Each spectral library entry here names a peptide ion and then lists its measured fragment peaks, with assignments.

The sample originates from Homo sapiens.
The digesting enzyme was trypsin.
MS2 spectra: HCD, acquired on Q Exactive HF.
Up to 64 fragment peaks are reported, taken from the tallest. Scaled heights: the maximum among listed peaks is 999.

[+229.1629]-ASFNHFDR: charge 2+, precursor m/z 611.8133
110.072[999] [Imm-H]; 112.087[83] [Imm-R-NH3]; 115.087[57]; 116.071[86]; 120.081[234] [Imm-F];
158.092[134] [y1-NH3]; 173.150[65]; 175.119[782] [y1]; 186.153[76]; 188.160[47];
224.114[41] [int. NH-CO]; 230.170[584] [tag ion]; 230.177[145]; 235.083[58]; 239.095[36];
252.109[115] [int. NH]; 257.140[66] [int. HF-CO]; 273.119[73] [y2-NH3]; 273.212[130] [a1]; 285.135[107] [int. HF];
290.146[69] [y2]; 301.206[93] [b1]; 371.198[80]; 371.714[47]; 376.276[66];
379.712[47]; 382.151[87]; 385.197[46] [b5-NH3++]; 388.239[134] [b2]; 393.709[60] [b5++];
399.178[70] [int. FNH]; 400.161[64] [int. HFD]; 420.188[38] [y3-NH3]; 437.215[68] [y3]; 458.216[43];
486.210[54] [int. SFNH]; 497.179[48]; 507.313[109] [a3]; 514.205[60] [int. NHFD]; 514.241[45];
524.757[44] [b7++]; 535.308[180] [b3]; 552.335[52]; 557.247[64] [y4-NH3]; 574.273[77] [y4];
604.296[80]; 621.356[173] [a4]; 632.291[87]; 649.351[766] [b4]; 671.291[51] [y5-NH3];
688.317[49] [y5]; 748.304[37]; 758.415[127] [a5]; 769.385[59] [b5-NH3]; 786.411[119] [b5];
835.386[52] [y6]; 894.387[56]; 922.419[88] [y7]; 993.455[70]; 1050.483[46];
1051.473[54]; 1064.489[143]; 1067.503[36]; 1068.498[413]
Confidence: 0.99

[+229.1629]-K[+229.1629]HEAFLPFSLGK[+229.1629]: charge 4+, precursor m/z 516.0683
110.072[57] [Imm-H]; 120.081[203] [Imm-F]; 159.133[17]; 173.129[136] [int. SL-CO]; 176.160[15];
188.160[17]; 201.124[17] [int. SL]; 217.134[130] [int. PF-CO]; 230.170[224] [tag ion]; 235.108[32] [int. FS];
245.129[70] [int. PF]; 248.181[28]; 275.850[15]; 280.220[19]; 285.181[41] [b3+++];
294.218[25] [b1++]; 308.861[54] [b4+++]; 314.150[107] [int. PFS-H2O]; 332.160[33] [int. PFS]; 341.186[23];
348.750[55]; 362.747[132] [b2++]; 376.276[125] [y1]; 405.273[33]; 413.271[94];
426.767[43]; 427.269[571] [b3++]; 432.294[24]; 433.297[999] [y2]; 448.790[159];
462.284[33]; 462.787[749] [b4++]; 471.300[22]; 513.318[16]; 514.326[21];
521.822[23]; 522.324[595]; 535.819[40]; 536.321[870] [b5++]; 546.381[164] [y3];
578.866[200]; 583.858[17] [b6-H2O++]; 587.429[61] [b1]; 592.361[23]; 592.864[321] [b6++];
615.402[22] [y4-H2O]; 633.414[205] [y4]; 641.389[25] [b7++]; 696.403[15]; 766.440[15];
767.440[20]; 780.482[43] [y5]; 853.530[26] [b3]; 885.510[16]; 886.513[27];
888.522[15]; 889.522[17]; 913.508[19]; 914.508[22]; 916.516[19];
924.565[39] [b4]; 1043.639[34] [a5]; 1071.634[55] [b5]; 1184.716[22] [b6]
Confidence: 0.99

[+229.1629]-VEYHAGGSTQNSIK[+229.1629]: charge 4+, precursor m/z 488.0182
110.072[694] [Imm-H]; 125.071[40]; 136.076[85] [Imm-Y]; 153.066[57]; 156.077[26];
157.061[37]; 167.045[24]; 171.076[30]; 173.129[61]; 173.150[28];
175.119[30]; 176.160[28]; 186.087[24] [int. AGG]; 188.160[28]; 202.082[26] [int. NS];
208.304[30]; 209.103[29] [int. HA]; 226.082[36]; 229.167[32]; 230.170[423] [tag ion];
230.177[70]; 248.181[26]; 273.212[32]; 301.243[56] [a1]; 329.238[85] [b1];
331.254[40]; 359.249[28] [y1-NH3]; 365.708[266]; 367.229[31]; 375.272[51];
376.276[999] [y1]; 379.705[435] [b4++]; 400.283[25]; 415.224[142] [b5++]; 430.286[42] [a2];
441.318[59]; 443.735[209] [b6++]; 447.313[40]; 456.294[104]; 458.281[330] [b2];
462.799[54]; 472.246[234] [b7++]; 501.764[58]; 506.756[171] [b8-H2O++]; 515.761[63] [b8++];
540.387[38]; 548.275[94]; 557.281[51] [b9-H2O++]; 574.799[48]; 576.393[102] [y3];
593.350[98] [a3]; 612.362[31]; 621.345[576] [b3]; 673.409[28] [y4-NH3]; 690.435[48] [y4];
715.393[48]; 716.397[48]; 730.409[71] [a4]; 753.449[25]; 758.402[137] [b4];
786.426[30]; 819.471[24]; 829.441[46] [b5]; 886.463[29] [b6]
Confidence: 0.99

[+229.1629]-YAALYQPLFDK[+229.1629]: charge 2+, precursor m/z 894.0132
110.072[268]; 120.081[85] [Imm-F]; 136.076[147] [Imm-Y]; 159.092[57]; 173.150[65];
175.119[24]; 175.156[20]; 176.160[37]; 176.166[22]; 181.097[33];
183.149[52] [int. PL-CO]; 186.153[79]; 188.160[60]; 208.311[41]; 208.317[30];
211.144[63] [int. PL]; 222.157[25]; 229.167[22]; 230.170[999] [tag ion]; 230.177[156];
235.108[19]; 248.181[20]; 256.166[28] [int. AAL]; 288.204[18]; 289.705[23];
292.129[53] [int. YQ]; 331.218[19]; 338.231[18]; 343.255[31]; 359.250[22] [y1-NH3];
365.239[165] [a1]; 376.276[527] [y1]; 384.297[68]; 393.233[309] [b1]; 436.276[106] [a2];
464.271[435] [b2]; 473.240[31] [int. PLFD]; 481.349[46]; 489.361[19]; 491.303[83] [y2];
507.313[77] [a3]; 535.308[634] [b3]; 570.389[22]; 578.402[70]; 620.398[73] [a4];
638.371[140] [y3]; 640.331[59]; 648.392[405] [b4]; 675.454[76]; 694.341[23];
694.392[23]; 733.453[20]; 751.456[34] [y4]; 753.415[47]; 783.460[56] [a5];
811.455[154] [b5]; 828.482[68]; 848.508[252] [y5]; 911.521[37] [a6]; 939.515[107] [b6];
958.560[19] [y6-H2O]; 959.541[44] [y6-NH3]; 963.542[27]; 1139.635[19] [y7]
Confidence: 0.99

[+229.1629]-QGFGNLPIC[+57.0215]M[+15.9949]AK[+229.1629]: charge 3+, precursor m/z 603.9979
110.072[136]; 120.081[96] [Imm-F]; 133.043[70] [Imm-C(cam)]; 136.076[60]; 141.102[23];
153.066[23]; 159.092[29]; 169.097[25]; 172.072[36] [int. GN]; 173.150[39];
175.119[48]; 183.149[271] [int. LP-CO]; 186.153[23]; 199.054[30]; 208.066[28];
211.144[85] [int. LP]; 216.080[33]; 227.049[46]; 230.170[418] [tag ion]; 230.177[105];
244.075[27]; 267.665[24]; 280.166[35]; 308.073[29] [int. C[+57.0215]M[+15.9949]]; 315.259[33];
330.234[38] [a1]; 345.694[22] [y4-CH4SO++]; 358.229[129] [b1]; 368.688[23]; 371.175[35] [int. PIC[+57.0215]];
376.276[307] [y1]; 377.693[41] [y4++]; 384.297[40]; 415.250[120] [b2]; 423.737[52];
447.313[338] [y2]; 457.298[26]; 489.360[43]; 503.327[23]; 530.350[209] [y3-CH4SO];
534.324[68] [a3]; 551.303[31]; 562.319[170] [b3]; 573.357[33]; 594.349[73] [y3];
619.340[185] [b4]; 622.340[33]; 657.450[42]; 658.454[53]; 688.363[55];
690.381[368] [y4-CH4SO]; 705.388[169] [a5]; 716.357[26] [b5-NH3]; 732.378[39]; 733.383[999] [b5];
733.943[24]; 736.383[91]; 737.386[150]; 754.379[74] [y4]; 801.444[23];
803.464[80] [y5-CH4SO]; 818.472[183] [a6]; 846.468[255] [b6]; 900.518[91] [y6-CH4SO]
Confidence: 0.99

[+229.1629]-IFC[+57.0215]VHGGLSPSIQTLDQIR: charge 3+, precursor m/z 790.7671
110.072[999] [Imm-H]; 116.017[45]; 120.081[76] [Imm-F]; 133.043[53] [Imm-C(cam)]; 157.097[60] [int. SP-CO];
158.092[43] [y1-NH3]; 167.082[54] [int. SP-H2O]; 175.119[165] [y1]; 185.092[101] [int. SP]; 195.088[93] [int. HG];
201.123[30] [int. LS]; 208.868[34]; 230.170[247] [tag ion]; 230.177[55]; 234.099[52];
244.093[31] [int. DQ]; 248.181[60]; 252.109[86] [int. HGG]; 254.113[39]; 280.166[47];
288.203[32] [y2]; 315.259[73] [a1]; 337.198[33]; 343.254[169] [b1]; 376.276[38];
398.252[31] [y3-H2O]; 399.235[30] [y3-NH3]; 416.262[304] [y3]; 426.234[29] [int. PSIQ]; 429.747[203];
434.214[30]; 443.744[282] [b5++]; 472.255[300] [b6++]; 473.328[37]; 490.323[199] [b2];
500.766[372] [b7++]; 507.350[85]; 531.289[53] [y4]; 543.311[92]; 557.308[54] [b8++];
559.344[155]; 591.818[100] [b9-H2O++]; 600.823[53] [b9++]; 622.358[170] [a3]; 644.373[47] [y5];
650.353[697] [b3]; 658.413[84]; 683.861[30] [b11-H2O++]; 721.427[213] [a4]; 745.420[127] [y6];
749.422[584] [b4]; 793.342[30]; 855.468[39] [y7-H2O]; 856.451[75] [y7-NH3]; 858.488[35] [a5];
873.479[79] [y7]; 886.481[63] [b5]; 986.563[73] [y8]; 1000.524[51] [b7]; 1073.594[110] [y9];
1170.647[285] [y10]; 1257.680[118] [y11]; 1427.786[30] [y13]; 1484.807[53] [y14]
Confidence: 0.99